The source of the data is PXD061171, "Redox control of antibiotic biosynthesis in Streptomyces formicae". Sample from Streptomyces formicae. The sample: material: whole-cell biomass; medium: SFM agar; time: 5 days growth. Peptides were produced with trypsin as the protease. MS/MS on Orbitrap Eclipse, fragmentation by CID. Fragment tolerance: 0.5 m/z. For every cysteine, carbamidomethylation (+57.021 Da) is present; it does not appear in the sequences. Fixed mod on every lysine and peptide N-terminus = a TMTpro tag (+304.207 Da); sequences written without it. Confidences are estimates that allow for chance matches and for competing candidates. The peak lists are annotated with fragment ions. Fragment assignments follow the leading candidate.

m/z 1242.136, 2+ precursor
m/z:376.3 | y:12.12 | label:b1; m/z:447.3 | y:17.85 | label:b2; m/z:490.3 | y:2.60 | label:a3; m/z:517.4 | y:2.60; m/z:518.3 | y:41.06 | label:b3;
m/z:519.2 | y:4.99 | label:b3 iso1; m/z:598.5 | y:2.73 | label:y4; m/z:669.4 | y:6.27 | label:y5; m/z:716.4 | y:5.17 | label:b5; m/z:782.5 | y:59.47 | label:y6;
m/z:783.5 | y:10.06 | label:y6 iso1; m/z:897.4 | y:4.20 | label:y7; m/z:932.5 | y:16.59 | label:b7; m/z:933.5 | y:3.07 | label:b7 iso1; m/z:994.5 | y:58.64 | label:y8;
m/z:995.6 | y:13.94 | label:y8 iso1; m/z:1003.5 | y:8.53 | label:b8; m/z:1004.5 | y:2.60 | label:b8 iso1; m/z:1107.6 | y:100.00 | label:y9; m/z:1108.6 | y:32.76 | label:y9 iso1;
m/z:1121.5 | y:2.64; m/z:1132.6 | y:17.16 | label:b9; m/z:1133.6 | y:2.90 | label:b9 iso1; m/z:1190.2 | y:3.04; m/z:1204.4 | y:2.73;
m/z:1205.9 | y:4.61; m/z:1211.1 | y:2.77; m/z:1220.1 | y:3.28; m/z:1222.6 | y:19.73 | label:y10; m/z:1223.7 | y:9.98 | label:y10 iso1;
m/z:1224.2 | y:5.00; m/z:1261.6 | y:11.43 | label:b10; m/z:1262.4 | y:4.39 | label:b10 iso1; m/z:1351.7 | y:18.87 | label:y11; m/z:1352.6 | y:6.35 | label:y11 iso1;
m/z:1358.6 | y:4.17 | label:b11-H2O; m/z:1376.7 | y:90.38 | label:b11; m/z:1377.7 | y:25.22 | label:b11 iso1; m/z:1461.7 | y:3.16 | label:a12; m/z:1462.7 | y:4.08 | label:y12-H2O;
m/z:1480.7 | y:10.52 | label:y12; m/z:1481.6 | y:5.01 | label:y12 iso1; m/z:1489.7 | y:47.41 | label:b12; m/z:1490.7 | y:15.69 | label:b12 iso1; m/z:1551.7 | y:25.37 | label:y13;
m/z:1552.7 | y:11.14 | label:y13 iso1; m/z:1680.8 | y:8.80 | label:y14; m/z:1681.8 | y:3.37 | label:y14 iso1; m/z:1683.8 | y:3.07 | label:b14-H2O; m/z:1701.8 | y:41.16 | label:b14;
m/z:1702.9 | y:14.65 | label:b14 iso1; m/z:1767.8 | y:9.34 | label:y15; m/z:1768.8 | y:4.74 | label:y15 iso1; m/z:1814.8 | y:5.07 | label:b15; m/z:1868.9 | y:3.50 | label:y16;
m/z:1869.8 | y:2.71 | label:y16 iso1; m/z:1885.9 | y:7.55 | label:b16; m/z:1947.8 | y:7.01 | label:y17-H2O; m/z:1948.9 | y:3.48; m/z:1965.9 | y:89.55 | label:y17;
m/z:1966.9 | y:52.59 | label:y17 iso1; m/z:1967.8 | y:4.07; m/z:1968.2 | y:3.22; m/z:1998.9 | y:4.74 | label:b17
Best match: AAAPTSEAEEDLPDLALFYR
Match confidence: 0.99
Chemical formula: C105[13C]7H172N24[15N]2O37
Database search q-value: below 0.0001
Protein match: Putative serine protease (KY5_1493, A0A291Q463)
Residues: 83-102
Species: Streptomyces formicae
Neutral mass: 2482.257 Da
Residues the ladder does not order: F18-R20